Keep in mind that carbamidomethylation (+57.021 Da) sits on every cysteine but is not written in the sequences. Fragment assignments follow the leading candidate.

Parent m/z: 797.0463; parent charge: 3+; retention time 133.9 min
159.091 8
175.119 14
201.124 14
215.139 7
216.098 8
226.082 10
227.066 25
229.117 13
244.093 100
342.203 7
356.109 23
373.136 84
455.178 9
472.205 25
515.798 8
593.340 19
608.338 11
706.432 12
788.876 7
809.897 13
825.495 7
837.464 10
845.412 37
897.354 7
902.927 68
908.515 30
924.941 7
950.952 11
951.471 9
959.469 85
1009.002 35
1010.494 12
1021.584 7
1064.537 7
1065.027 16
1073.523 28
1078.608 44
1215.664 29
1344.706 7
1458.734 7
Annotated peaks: 175.119: y1, 593.340: y5, 706.432: y6, 837.464: y7, 1021.584: y9, 1078.608: y10, 1215.664: y11, 608.338: y11(2+), 1344.706: y12, 809.897: y14(2+), 845.412: y15(2+), 902.927: y16(2+), 959.469: y17(2+), 1009.002: y18(2+), 1073.523: y19(2+), 244.093: b2, 373.136: b3, 472.205: b4, 950.952: y17-17(2+), 226.082: b2-18, 227.066: b2-17, 356.109: b3-17, 455.178: b4-17, 216.098: a2, 201.124: int(EV-28), 229.117: int(EV), 342.203: int(EVI)
Candidate: DQEVIDACNEHGIAMIFTGLR, probability 0.99
Modifications: only the fixed ones | Chemical formula: C101H161N29O34S2 | Explained intensity: 85% | Backbone bonds with an ion: 14 of 20 | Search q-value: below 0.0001 | Protein match: Bifunctional purine biosynthesis protein PurH (purH, O67775) | Measured neutral mass: 2388.117 Da | Order taken from the database: D1-Q2, C8-N9, I13-A14, F17-L20

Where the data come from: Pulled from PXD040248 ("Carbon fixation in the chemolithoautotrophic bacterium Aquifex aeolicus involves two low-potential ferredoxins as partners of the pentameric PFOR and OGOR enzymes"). The sample comes from Aquifex aeolicus. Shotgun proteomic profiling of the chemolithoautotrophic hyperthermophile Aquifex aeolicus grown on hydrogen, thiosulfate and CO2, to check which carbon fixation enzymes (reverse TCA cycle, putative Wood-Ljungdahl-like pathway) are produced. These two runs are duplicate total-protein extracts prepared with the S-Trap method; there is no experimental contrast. Sample details: strain: VF5; material: cells; medium: SME mineral medium with H2/CO2 and thiosulfate; time: late exponential phase; extract: soluble fraction. Enzyme: trypsin. Data were collected with HCD fragmentation on Q Exactive.